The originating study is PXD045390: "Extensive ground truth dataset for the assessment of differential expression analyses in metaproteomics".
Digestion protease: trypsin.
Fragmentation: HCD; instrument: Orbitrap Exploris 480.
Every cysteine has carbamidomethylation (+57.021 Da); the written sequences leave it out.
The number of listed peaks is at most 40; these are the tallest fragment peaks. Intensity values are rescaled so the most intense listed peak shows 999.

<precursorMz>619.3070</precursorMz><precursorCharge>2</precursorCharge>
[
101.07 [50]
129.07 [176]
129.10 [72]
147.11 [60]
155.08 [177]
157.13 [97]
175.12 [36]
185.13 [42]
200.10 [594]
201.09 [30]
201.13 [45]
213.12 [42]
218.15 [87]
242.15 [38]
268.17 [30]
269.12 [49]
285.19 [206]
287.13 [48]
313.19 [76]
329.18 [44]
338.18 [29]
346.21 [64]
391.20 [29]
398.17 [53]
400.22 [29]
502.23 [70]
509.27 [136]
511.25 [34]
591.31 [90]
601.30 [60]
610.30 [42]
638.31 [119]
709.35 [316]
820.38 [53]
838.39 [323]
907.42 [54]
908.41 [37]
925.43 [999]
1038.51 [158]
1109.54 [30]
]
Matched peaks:
| m/z | ion |
|---|---|
| 147.11 | y1+ |
| 218.15 | y2+ |
| 346.21 | y3+ |
| 509.27 | y4+ |
| 638.31 | y5+ |
| 709.35 | y6+ |
| 838.39 | y7+ |
| 925.43 | y8+ |
| 1038.51 | y9+ |
| 1109.54 | y10+ |
| 129.07 | b2+ |
| 200.10 | b3+ |
| 313.19 | b4+ |
| 400.22 | b5+ |
| 129.10 | y1-H2O+ |
| 201.13 | y2-NH3+ |
| 329.18 | y3-NH3+ |
| 820.38 | y7-H2O+ |
| 907.42 | y8-H2O+ |
| 908.41 | y8-NH3+ |
| 511.25 | b6-H2O+ |
| 101.07 | a2+ |
| 285.19 | a4+ |
| 610.30 | p-H2O++ |
| 157.13 | internal AL-CO |
| 185.13 | internal AL |
| 201.09 | internal EA |
| 242.15 | internal GAL |
ID: AGALSEAEYQAK
P(correct): 0.50
Lower-ranked matches: AGAISEAEYQAK - 0.50
The I/L forms fit the peaks equally well.
Neutral mass: 1236.599 Da